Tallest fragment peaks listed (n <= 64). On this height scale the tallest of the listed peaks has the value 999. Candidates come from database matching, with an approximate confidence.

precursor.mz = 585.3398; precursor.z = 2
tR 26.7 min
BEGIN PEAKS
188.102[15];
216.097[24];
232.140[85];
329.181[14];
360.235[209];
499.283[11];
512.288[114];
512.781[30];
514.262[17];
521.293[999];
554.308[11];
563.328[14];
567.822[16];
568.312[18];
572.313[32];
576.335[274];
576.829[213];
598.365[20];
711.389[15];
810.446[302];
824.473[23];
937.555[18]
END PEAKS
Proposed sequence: NTLIRPDGRK
Match confidence: 99%
Modified residues: none
Molecular formula: C49H88N18O15
Calculated mass: 1168.6677 Da
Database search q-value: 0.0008
Precursor neutral mass: 1168.665 Da
Order not fixed by the main ion series: N1-T2, I4-R5, P6-D7, G8-R9
Explained peaks:
* 810.446 = b(7)
* 576.335 = p-H2O^2+
* 576.829 = p-NH3^2+
* 360.235 = y(3)
* 512.288 = b(9)^2+
* 572.313 = y(5)
* 216.097 = b(2)
* 824.473 = y(7)-NH3
* 598.365 = b(5)
* 937.555 = y(8)-NH3
* 711.389 = y(6)-NH3
* 188.102 = a(2)
* 329.181 = b(3)
* 554.308 = y(5)-H2O

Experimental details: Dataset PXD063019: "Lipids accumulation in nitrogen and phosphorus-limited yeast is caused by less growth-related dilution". The study covers Yarrowia lipolytica and Rhodotorula toruloides. Sample conditions: strain: IFO0880; material: cells; method: label-free data-dependent acquisition, Orbitrap Fusion Lumos. Digestion: trypsin. Fragmentation = HCD.